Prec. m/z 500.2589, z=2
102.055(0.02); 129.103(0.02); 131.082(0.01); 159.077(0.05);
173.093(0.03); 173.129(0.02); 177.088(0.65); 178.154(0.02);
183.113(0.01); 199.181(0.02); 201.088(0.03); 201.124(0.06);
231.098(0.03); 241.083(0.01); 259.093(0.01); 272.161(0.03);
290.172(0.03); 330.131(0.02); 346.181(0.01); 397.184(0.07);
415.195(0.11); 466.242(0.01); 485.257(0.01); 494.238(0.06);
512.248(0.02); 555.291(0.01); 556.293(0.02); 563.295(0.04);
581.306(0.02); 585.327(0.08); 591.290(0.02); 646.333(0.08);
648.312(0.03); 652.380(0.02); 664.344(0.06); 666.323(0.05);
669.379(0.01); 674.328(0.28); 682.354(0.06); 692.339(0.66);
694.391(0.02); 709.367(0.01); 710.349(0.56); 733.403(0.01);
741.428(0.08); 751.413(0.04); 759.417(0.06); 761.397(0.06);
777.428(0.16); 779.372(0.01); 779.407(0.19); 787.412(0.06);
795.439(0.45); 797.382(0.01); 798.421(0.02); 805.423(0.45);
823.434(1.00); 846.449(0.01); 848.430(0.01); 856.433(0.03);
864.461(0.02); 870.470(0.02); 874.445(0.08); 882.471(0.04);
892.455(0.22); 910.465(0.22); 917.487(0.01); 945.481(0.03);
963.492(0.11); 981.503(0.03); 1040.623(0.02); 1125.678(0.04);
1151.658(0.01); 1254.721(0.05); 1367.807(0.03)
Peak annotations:
823.434  b7+
692.339  b6-H2O+
177.088  y2+
710.349  b6+
805.423  b7-H2O+
795.439  a7+
910.465  b8+
892.455  b8-H2O+
415.195  b3+
741.428  y7+
585.327  y6+
397.184  b3-H2O+
201.124  int(LS)
682.354  a6+
494.238  b4-H2O+
159.077  y2-H2O+
882.471  a8+
290.172  y3+
231.098  a2+
272.161  y3-H2O+
512.248  b4+
870.470  y8+
173.129  int(LS-CO)
591.290  b5-H2O+
102.055  a1+
259.093  b2+
241.083  b2-H2O+
183.113  int(LS-H2O)
Sequences that fit:
#1 EERPPTLSA (0.99)
Formula: C42H70N12O16
Precursor mass error: -0.0 ppm
Share of listed intensity explained: 72%
Cleavages seen: 7 of 8
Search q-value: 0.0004
Source protein: A-kinase-interacting protein 1 (AKIP1, Q9NQ31)
Residues: 76-84

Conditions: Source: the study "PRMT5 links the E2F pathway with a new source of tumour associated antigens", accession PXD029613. Taxon: Homo sapiens. Sample conditions: strain: HCT116; material: colon cancer cells. The peptides were analyzed without enzymatic digestion. Measured on Orbitrap Fusion Lumos.